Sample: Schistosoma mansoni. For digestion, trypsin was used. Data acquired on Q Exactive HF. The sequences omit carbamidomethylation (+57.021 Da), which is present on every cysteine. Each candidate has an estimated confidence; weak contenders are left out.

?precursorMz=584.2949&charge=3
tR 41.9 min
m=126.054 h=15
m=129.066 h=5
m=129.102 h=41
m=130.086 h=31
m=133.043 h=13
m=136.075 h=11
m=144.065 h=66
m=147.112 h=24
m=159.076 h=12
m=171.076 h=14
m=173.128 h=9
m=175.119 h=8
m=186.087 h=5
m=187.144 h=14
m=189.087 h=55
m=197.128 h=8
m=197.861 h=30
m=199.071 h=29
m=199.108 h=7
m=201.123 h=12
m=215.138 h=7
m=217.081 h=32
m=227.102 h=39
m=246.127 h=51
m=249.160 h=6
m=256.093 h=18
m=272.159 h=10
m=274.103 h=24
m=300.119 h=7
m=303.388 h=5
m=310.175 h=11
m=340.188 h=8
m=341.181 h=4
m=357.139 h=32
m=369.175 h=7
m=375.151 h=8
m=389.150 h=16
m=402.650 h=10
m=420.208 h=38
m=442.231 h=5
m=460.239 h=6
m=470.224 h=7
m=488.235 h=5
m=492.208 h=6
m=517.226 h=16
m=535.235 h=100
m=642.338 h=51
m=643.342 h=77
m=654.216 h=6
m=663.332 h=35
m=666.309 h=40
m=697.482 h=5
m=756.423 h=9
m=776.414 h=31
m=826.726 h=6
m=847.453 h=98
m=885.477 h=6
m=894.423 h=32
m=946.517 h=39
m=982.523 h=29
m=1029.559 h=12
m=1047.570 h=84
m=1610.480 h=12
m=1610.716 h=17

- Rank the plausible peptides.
  DTTGDTITVALKDGSEK (98%)

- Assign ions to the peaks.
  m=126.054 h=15 none
m=129.066 h=5 none
m=129.102 h=41 y1-H2O
m=130.086 h=31 y1-NH3
m=133.043 h=13 none
m=136.075 h=11 none
m=144.065 h=66 none
m=147.112 h=24 y1
m=159.076 h=12 TG internal
m=171.076 h=14 none
m=173.128 h=9 TV-CO internal
m=175.119 h=8 none
m=186.087 h=5 none
m=187.144 h=14 TI-CO internal
m=189.087 h=55 a2
m=197.128 h=8 TI-H2O internal
m=197.861 h=30 none
m=199.071 h=29 b2-H2O
m=199.108 h=7 none
m=201.123 h=12 TV internal
m=215.138 h=7 TI internal
m=217.081 h=32 b2
m=227.102 h=39 none
m=246.127 h=51 none
m=249.160 h=6 none
m=256.093 h=18 TGD-H2O internal
m=272.159 h=10 TVA internal
m=274.103 h=24 TGD internal
m=300.119 h=7 b3-H2O
m=303.388 h=5 none
m=310.175 h=11 none
m=340.188 h=8 none
m=341.181 h=4 none
m=357.139 h=32 b4-H2O
m=369.175 h=7 none
m=375.151 h=8 b4
m=389.150 h=16 none
m=402.650 h=10 none
m=420.208 h=38 y4
m=442.231 h=5 none
m=460.239 h=6 none
m=470.224 h=7 none
m=488.235 h=5 none
m=492.208 h=6 none
m=517.226 h=16 y5-H2O
m=535.235 h=100 y5
m=642.338 h=51 none
m=643.342 h=77 none
m=654.216 h=6 none
m=663.332 h=35 y6
m=666.309 h=40 none
m=697.482 h=5 none
m=756.423 h=9 none
m=776.414 h=31 y7
m=826.726 h=6 none
m=847.453 h=98 y8
m=885.477 h=6 none
m=894.423 h=32 none
m=946.517 h=39 y9
m=982.523 h=29 none
m=1029.559 h=12 y10-H2O
m=1047.570 h=84 y10
m=1610.480 h=12 none
m=1610.716 h=17 none